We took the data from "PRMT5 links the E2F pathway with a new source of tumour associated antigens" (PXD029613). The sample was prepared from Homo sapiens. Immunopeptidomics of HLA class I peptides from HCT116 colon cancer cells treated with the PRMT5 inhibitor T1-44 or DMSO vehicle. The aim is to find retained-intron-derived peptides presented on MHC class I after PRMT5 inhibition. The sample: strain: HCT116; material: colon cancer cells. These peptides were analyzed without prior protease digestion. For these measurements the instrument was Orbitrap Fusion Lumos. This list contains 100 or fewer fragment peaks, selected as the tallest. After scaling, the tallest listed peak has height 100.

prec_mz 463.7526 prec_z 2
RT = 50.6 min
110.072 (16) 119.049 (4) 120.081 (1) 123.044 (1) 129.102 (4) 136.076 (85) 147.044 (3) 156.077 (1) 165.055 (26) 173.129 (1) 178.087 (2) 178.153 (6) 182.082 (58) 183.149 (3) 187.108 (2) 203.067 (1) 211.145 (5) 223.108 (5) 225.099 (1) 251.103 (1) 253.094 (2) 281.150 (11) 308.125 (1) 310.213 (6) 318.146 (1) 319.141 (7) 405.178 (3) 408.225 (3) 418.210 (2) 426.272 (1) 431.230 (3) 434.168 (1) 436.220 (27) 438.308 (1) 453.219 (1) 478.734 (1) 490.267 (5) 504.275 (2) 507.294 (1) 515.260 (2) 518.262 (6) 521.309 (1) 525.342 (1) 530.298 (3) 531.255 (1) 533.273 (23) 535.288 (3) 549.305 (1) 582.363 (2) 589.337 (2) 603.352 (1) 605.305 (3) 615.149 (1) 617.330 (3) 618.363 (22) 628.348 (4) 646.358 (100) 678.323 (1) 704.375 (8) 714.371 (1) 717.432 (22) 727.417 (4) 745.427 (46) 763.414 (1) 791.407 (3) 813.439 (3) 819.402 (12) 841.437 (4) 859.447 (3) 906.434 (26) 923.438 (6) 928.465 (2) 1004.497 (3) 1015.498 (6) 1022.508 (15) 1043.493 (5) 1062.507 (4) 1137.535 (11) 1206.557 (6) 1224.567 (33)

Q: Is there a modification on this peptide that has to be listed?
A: No.

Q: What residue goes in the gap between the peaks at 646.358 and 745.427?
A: The observed gap, 99.069, agrees with the residue mass of valine (V), 99.068.

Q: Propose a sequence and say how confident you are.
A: KSGYPLVY (0.98)

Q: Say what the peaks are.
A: 136.076 (imm Y), 182.082 (y(1)), 183.149 (internal PL-CO), 211.145 (internal PL), 281.150 (y(2)), 308.125 (internal SGY), 310.213 (internal PLV), 318.146 (internal GYP), 405.178 (internal SGYP), 408.225 (a(4)), 418.210 (b(4)-H2O), 431.230 (internal GYPL), 436.220 (b(4)), 515.260 (b(5)-H2O), 533.273 (b(5)), 618.363 (a(6)), 628.348 (b(6)-H2O), 646.358 (b(6)), 717.432 (a(7)), 727.417 (b(7)-H2O), 745.427 (b(7))
Apparently also in the isolation window: YSDVGRYIDHY/3 at m/z 463.21, with 251.103 (b(2)), 319.141 (y(2)), 434.168 (y(3)), 678.323 (b(6)), 923.438 (y(7)), 1022.508 (y(8)), 1137.535 (y(9)), 1206.557 (b(10)), 1224.567 (y(10))